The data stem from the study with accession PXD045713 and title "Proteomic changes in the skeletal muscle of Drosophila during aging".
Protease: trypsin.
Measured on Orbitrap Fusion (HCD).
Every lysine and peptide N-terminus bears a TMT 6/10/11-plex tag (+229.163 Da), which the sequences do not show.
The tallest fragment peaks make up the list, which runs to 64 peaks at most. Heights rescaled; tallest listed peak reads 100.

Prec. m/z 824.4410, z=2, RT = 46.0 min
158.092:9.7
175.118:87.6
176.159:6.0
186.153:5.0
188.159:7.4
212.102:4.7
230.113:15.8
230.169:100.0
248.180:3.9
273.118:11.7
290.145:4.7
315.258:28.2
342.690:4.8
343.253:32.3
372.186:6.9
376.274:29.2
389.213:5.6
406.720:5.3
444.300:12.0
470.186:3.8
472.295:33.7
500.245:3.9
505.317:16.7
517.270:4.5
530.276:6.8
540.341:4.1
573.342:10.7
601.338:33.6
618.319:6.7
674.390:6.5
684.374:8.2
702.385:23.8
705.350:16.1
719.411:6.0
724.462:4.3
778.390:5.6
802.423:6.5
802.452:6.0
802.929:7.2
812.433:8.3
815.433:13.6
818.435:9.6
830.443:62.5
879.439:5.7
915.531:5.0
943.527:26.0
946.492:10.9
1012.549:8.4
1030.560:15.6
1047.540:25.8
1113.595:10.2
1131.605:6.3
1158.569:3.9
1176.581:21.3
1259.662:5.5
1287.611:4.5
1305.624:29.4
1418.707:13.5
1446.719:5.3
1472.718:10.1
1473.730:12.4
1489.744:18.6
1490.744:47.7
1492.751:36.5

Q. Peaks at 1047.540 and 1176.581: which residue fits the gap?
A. A gap of 129.041 fits glutamate (E), residue mass 129.043.

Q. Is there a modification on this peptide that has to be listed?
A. None.

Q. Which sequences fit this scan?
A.
- LEETQLSTQVDR [99%]

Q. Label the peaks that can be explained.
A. 158.092 [y1-NH3], 175.118 [y1], 212.102 [int TQ-H2O], 230.113 [int TQ], 230.169 [whole tag], 273.118 [y2-NH3], 290.145 [y2], 315.258 [a1], 343.253 [b1], 372.186 [y3-NH3], 389.213 [y3], 444.300 [a2], 472.295 [b2], 500.245 [y4-NH3], 517.270 [y4], 573.342 [a3], 601.338 [b3], 618.319 [y5], 674.390 [a4], 684.374 [b4-H2O], 702.385 [b4], 705.350 [y6], 802.452 [a5], 812.433 [b5-H2O], 815.433 [prec-H2O++], 818.435 [y7], 830.443 [b5], 915.531 [a6], 943.527 [b6], 946.492 [y8], 1012.549 [b7-H2O], 1030.560 [b7], 1047.540 [y9], 1113.595 [b8-H2O], 1131.605 [b8], 1158.569 [y10-H2O], 1176.581 [y10], 1259.662 [b9], 1287.611 [y11-H2O], 1305.624 [y11]

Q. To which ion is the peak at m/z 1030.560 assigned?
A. m/z 1030.560 is b7: the first 7 residues (LEETQLS), charge 1+.

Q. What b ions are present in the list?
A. b1, b2, b3, b4, b5, b6, b7, b8 and b9.

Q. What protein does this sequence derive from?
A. Conserved oligomeric Golgi complex subunit 7 (Cog7, Q9VAD6), residues 371 to 382.

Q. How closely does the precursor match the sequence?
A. That is an error of -0.2 ppm, since the calculated m/z is 824.4412.